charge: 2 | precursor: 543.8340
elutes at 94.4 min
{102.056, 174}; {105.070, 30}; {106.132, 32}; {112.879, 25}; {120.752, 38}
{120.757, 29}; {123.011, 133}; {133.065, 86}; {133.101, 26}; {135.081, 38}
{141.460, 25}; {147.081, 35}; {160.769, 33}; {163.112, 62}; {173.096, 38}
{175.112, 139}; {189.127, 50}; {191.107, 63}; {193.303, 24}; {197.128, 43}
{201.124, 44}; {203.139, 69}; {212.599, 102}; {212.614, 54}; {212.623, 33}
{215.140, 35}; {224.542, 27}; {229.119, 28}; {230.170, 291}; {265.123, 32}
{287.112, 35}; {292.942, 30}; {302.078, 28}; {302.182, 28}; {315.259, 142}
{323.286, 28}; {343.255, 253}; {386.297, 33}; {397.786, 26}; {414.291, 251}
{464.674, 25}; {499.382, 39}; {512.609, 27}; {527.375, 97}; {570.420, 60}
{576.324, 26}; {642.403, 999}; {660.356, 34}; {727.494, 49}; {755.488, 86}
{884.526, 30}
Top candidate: (tmt)-LALDIEIA
Reliability: 0.50
Next best: (tmt)-LALDLEIA [0.50]
Explained peaks (first sequence):
- b4, 642.403
- whole tag, 230.170
- b1, 343.255
- b2, 414.291
- immonium E, 102.056
- a1, 315.259
- b3, 527.375
- b5, 755.488
- y2, 203.139
- a5, 727.494
- int LD-CO, 201.124
- a3, 499.382
- a2, 386.297
- b6, 884.526
- int LD, 229.119

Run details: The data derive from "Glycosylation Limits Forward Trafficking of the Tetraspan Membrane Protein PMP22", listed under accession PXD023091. The sample was prepared from Homo sapiens. Recorded for this sample: strain: HEK293; material: cell lysate; treatment: anti-myc co-immunoprecipitation (PMP22 bait); extract: anti-myc immunoprecipitate; method: TMT 6-plex, MudPIT LC-MS/MS. Digestion of the proteins employed trypsin. Fragmentation type: HCD.